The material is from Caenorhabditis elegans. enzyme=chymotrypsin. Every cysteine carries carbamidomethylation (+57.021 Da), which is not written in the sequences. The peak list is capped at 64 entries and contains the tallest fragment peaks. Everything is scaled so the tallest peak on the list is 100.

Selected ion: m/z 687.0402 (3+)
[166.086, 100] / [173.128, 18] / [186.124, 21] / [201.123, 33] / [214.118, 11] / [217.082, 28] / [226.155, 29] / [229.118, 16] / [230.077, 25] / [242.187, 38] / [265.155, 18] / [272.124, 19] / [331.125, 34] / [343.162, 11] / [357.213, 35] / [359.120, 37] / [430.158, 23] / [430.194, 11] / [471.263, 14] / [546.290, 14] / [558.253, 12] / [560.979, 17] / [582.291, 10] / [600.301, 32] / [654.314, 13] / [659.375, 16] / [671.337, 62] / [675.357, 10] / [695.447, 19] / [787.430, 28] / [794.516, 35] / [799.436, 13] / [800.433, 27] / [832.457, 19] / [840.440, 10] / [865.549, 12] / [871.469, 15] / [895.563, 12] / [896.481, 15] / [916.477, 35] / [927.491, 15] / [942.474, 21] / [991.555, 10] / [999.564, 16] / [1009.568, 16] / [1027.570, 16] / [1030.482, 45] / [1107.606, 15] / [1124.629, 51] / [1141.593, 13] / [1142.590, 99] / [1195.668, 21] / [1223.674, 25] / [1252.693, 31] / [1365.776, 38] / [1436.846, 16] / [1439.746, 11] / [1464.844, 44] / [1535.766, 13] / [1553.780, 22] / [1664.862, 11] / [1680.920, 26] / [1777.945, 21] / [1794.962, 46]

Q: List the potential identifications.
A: LKDNEAPKLKDIVTDNVF (99%)

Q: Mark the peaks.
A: 166.086 is y1, 671.337 is b6, 1794.962 is b16, 1464.844 is b13, 1365.776 is b12, 242.187 is b2, 359.120 is DNE internal, 357.213 is b3, 331.125 is TDN internal, 600.301 is b5, 1252.693 is b11, 1680.920 is b15, 430.158 is DNEA internal, 1777.945 is b16-17, 832.457 is b15-17^2+, 695.447 is PKLKDI internal, 265.155 is y2, 1009.568 is b9, 1436.846 is a13, 896.481 is b8, 654.314 is b6-17, 430.194 is VTDN internal, 991.555 is b9-18, 582.291 is b5-18

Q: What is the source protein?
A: Nucleolar protein dao-5 (dao-5, Q9XVS4), residues 39 to 56.

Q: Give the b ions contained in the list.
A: b2, b3, b5, b6, b8, b9, b11, b12, b13, b15 and b16.

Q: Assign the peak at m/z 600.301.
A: At m/z 600.301: b5, corresponding to the first 5 residues (LKDNE), charge 1+.

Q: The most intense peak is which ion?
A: m/z 166.086 is due to y1, that is, the last residue (F), charge 1+.